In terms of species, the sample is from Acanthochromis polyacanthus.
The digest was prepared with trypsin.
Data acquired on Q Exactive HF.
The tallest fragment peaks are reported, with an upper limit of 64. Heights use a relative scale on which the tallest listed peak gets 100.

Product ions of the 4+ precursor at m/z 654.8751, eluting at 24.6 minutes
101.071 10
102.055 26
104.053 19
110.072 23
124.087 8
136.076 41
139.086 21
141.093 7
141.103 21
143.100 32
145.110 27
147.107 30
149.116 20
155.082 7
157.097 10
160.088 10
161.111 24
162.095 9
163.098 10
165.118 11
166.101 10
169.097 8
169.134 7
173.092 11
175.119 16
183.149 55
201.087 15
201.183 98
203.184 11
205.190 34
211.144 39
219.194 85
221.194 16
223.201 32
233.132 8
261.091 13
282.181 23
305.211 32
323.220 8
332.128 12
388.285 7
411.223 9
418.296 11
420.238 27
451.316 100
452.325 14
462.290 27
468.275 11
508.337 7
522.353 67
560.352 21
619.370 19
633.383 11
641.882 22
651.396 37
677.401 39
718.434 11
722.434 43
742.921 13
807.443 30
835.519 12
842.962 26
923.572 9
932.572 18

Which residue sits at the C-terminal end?
K (lysine).

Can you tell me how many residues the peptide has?
Its length is 16 residues.

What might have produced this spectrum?
(itraq8)-DAK(itraq8)PVYAMEAPLAEAK(itraq8) (high, 99%)

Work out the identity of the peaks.
451.316: y1 | 522.353: y2 | 722.434: y4 | 136.076: imm. Y | 677.401: b7²⁺ | 651.396: y3 | 305.211: cleaved tag | 807.443: b9²⁺ | 420.238: b1 | 462.290: b3²⁺ | 102.055: imm. E | 842.962: b10²⁺ | 282.181: int. APL | 641.882: b6²⁺ | 560.352: b5²⁺ | 104.053: imm. M | 932.572: y6 | 742.921: b8²⁺ | 835.519: y5 | 332.128: int. AME | 633.383: y3-H2O | 923.572: b3 | 411.223: int. EAPL

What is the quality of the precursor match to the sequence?
By calculation the m/z is 654.8763, which means an error of -1.8 ppm.

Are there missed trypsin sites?
Zero missed sites.